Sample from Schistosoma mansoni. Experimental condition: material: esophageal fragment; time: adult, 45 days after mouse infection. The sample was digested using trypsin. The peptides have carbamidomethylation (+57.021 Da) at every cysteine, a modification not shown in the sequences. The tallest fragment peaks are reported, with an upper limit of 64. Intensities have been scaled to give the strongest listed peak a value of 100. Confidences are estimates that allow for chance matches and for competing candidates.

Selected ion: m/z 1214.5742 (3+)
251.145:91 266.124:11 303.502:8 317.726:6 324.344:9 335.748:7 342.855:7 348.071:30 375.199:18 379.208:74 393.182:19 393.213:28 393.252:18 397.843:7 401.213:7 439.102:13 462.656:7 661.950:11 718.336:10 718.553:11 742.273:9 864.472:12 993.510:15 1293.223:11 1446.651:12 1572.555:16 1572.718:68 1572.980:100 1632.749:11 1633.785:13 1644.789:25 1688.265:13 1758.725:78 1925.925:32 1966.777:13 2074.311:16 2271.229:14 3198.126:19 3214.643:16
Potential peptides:
1) LHQWSVLPDLFLYRDPNEEEQNAEEVDEAR | tentative
Annotated peaks:
375.20: y3
379.21: b3
718.34: y6
864.47: b7
1758.73: y15